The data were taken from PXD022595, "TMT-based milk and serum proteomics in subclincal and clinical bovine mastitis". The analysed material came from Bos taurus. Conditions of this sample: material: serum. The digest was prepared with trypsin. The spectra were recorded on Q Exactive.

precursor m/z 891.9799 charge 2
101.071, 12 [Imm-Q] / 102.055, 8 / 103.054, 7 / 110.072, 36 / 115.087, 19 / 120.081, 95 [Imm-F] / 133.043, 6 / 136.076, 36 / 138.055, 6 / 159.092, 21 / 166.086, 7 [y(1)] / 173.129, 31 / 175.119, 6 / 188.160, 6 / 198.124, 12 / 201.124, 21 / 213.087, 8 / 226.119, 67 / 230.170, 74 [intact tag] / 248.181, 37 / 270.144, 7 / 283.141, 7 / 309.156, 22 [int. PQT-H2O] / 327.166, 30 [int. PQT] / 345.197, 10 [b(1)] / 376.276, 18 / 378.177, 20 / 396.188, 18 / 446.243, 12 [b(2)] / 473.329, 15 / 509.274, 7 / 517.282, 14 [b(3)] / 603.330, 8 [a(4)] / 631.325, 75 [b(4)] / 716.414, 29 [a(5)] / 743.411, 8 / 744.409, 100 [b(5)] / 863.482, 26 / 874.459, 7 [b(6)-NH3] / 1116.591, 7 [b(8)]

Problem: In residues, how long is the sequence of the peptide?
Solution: Peptide length = 14 residues.

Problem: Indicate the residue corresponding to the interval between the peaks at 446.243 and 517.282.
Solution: They sit 71.039 apart, and that matches alanine (A) (residue mass 71.037).

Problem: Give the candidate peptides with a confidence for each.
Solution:
  [+229.1629]-DTANLFPQTSLSLF, 99%

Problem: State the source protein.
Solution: ferroxidase (CP, A0A3Q1NJB1), residues 668 to 681.

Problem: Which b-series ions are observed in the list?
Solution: b1, b2, b3, b4, b5 and b8.